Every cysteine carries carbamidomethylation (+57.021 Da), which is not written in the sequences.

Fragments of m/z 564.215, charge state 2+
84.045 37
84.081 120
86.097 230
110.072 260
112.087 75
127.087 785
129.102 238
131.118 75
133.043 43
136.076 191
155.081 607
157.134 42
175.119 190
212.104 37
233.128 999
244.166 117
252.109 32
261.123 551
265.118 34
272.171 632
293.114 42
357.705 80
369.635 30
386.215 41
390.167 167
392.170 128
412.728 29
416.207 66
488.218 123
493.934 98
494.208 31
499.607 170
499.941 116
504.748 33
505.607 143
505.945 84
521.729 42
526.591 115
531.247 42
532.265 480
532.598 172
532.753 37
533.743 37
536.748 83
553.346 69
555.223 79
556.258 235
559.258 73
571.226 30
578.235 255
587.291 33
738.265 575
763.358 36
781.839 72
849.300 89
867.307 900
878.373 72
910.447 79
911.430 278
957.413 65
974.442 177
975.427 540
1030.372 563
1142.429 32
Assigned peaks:
- y1, 175.119
- y3, 392.170
- y5, 578.235
- y6, 738.265
- y6^2, 369.635
- y7, 867.307
- y8, 1030.372
- b2, 261.123
- b3, 390.167
- y7-18, 849.300
- a2, 233.128
- E-18 immonium, 84.045
- R-17 immonium, 112.087
- C(cam) immonium, 133.043
- Y immonium, 136.076
Sequence: PYECGECGR
P(correct): 0.80
Alternatives: PYECGQ[+0.9840]CGR (prob. 0.05)
More than one peptide fits the precursor and some of the fragments.
Measured neutral mass: 1126.415 Da

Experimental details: Sample organism: Homo sapiens. Conditions of this sample: strain: U2OS; treatment: hydroxyurea; time: 2 h; extract: His10-SUMO-2 conjugate purification (denaturing). The digestion used trypsin. Fragmentation = HCD.